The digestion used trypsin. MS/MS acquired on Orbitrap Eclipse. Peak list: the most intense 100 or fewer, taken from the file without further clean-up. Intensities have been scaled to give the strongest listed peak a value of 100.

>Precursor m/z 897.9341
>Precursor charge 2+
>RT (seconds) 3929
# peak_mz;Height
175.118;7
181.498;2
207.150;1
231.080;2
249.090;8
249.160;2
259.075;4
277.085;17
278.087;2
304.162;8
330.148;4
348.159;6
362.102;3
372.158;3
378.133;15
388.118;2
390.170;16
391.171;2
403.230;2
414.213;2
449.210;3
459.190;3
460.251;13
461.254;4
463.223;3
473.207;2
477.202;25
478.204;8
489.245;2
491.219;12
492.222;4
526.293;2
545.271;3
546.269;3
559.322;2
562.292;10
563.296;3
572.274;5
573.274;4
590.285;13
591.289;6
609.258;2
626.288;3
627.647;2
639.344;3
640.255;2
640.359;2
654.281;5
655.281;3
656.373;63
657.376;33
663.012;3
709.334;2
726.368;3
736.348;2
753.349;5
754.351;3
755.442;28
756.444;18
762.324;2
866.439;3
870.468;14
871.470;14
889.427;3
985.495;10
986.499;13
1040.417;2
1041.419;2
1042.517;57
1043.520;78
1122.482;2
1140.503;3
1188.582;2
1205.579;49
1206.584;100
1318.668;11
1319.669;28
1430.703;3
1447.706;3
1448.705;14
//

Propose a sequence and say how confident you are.
VTM(ox)ELYGDDVPVGVER [secure, 99%]

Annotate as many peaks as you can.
[(175.118, "y1"), (231.080, "TM(ox)-H2O internal"), (249.090, "TM(ox) internal"), (259.075, "M(ox)E-H2O internal"), (277.085, "M(ox)E internal"), (278.087, "M(ox)E internal+i"), (304.162, "y2"), (330.148, "b3-H2O"), (348.159, "b3"), (372.158, "M(ox)EL-H2O internal"), (378.133, "TM(ox)E internal"), (390.170, "M(ox)EL internal"), (391.171, "M(ox)EL internal+i"), (403.230, "y3"), (449.210, "a4"), (459.190, "b4-H2O"), (460.251, "y4"), (461.254, "y4+i"), (463.223, "ELYG internal"), (477.202, "b4"), (478.204, "b4+i"), (491.219, "TM(ox)EL internal"), (492.222, "TM(ox)EL internal+i"), (559.322, "y5"), (562.292, "a5"), (563.296, "a5+i"), (572.274, "b5-H2O"), (573.274, "b5-H2O+i"), (590.285, "b5"), (591.289, "b5+i"), (639.344, "y6-NH3"), (656.373, "y6"), (657.376, "y6+i"), (753.349, "b6"), (754.351, "b6+i"), (755.442, "y7"), (756.444, "y7+i"), (870.468, "y8"), (871.470, "y8+i"), (889.427, "precursor-NH3(2+)"), (985.495, "y9"), (986.499, "y9+i"), (1040.417, "b9"), (1041.419, "b9+i"), (1042.517, "y10"), (1205.579, "y11"), (1318.668, "y12"), (1447.706, "y13")]